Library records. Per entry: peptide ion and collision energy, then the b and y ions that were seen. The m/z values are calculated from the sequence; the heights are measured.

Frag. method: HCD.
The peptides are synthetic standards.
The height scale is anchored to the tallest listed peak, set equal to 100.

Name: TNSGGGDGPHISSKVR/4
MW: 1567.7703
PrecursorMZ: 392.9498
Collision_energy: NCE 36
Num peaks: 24
175.119 34 y1
216.098 17 b2
245.161 1 y4^2
274.187 23 y2
308.519 2 y8^3
327.526 8 y9^3
345.219 1 y6^2
365.868 1 y10^3
384.876 1 y11^3
402.282 8 y3
403.883 1 y12^3
413.748 30 y7^2
462.275 15 y8^2
489.314 17 y4
490.785 46 y9^2
548.299 14 y10^2
576.346 100 y5
576.810 16 y11^2
605.320 21 y12^2
633.831 14 y13^2
689.430 70 y6
826.489 25 y7
923.542 5 y8
980.564 2 y9

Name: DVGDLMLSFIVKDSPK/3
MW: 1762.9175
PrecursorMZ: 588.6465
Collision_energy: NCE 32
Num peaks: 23
147.113 4 y1
215.103 50 b2
244.166 14 y2
272.124 8 b3
331.198 15 y3
387.151 7 b4
393.740 2 y7^2
446.225 9 y4
467.274 6 y8^2
500.235 3 b5
510.790 14 y9^2
567.332 25 y10^2
574.320 18 y5
632.852 30 y11^2
673.388 25 y6
689.394 23 y12^2
746.908 10 y13^2
775.418 100 y14^2
786.472 20 y7
933.540 24 y8
1020.572 69 y9
1133.656 38 y10
1264.697 9 y11

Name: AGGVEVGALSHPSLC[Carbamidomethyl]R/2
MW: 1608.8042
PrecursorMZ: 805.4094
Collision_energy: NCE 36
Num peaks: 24
129.066 3 b2
175.119 7 y1
186.087 17 b3
285.156 18 b4
335.150 6 y2
414.198 19 b5
448.234 5 y3
513.267 4 b6
520.769 2 y9^2
535.266 5 y4
549.280 8 y10^2
570.288 3 b7
598.814 5 y11^2
632.318 81 y5
641.325 5 b8
663.335 5 y12^2
769.377 24 y6
856.409 44 y7
969.493 29 y8
978.500 3 b11
1040.531 20 y9
1097.552 100 y10
1196.620 34 y11
1325.663 20 y12